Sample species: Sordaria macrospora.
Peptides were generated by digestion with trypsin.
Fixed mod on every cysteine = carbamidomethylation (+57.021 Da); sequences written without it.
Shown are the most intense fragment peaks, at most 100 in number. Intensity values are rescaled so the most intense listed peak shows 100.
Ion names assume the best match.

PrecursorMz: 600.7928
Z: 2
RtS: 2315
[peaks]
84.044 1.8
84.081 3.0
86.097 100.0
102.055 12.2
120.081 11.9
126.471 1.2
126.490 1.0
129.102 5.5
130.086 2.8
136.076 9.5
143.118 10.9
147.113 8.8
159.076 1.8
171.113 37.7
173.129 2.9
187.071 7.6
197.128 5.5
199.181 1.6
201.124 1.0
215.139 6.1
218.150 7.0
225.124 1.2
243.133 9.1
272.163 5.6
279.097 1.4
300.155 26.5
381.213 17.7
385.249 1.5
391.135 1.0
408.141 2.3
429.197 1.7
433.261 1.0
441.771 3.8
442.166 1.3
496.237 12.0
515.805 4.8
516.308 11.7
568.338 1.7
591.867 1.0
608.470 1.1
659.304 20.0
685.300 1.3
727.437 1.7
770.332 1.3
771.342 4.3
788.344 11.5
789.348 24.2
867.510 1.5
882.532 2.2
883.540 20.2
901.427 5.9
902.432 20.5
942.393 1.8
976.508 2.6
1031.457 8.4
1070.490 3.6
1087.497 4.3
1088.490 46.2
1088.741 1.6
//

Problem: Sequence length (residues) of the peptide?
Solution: Number of residues: 10.

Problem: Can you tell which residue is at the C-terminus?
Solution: Lysine, symbol K.

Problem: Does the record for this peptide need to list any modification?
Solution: No.

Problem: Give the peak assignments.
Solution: 147.113 is y1, 218.150 is y2, 381.213 is y3, 496.237 is y4, 659.304 is y5, 788.344 is y6, 901.427 is y7, 1087.497 is y9, 171.113 is b2, 300.155 is b3, 129.102 is y1-H2O, 130.086 is y1-NH3, 201.124 is y2-NH3, 770.332 is y6-H2O, 143.118 is a2, 272.163 is a3, 159.076 is int. GE-CO, 187.071 is int. GE, 215.139 is int. EL-CO, 225.124 is int. EL-H2O, 243.133 is int. EL, 279.097 is int. YD, 408.141 is int. EYD, 429.197 is int. GELE, 84.044 is E-H2O immonium, 84.081 is K-NH3 immonium, 86.097 is L/I immonium, 102.055 is E immonium, 136.076 is Y immonium

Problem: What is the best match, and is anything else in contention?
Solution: IGELEYDYAK
Assignment confidence: 99%

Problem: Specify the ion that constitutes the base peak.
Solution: m/z 86.097 is due to L/I immonium, that is, the immonium ion of leucine or isoleucine.

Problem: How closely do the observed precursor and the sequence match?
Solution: The error is 0.0 ppm, given a calculated m/z of 600.7928.

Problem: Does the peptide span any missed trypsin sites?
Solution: No missed sites.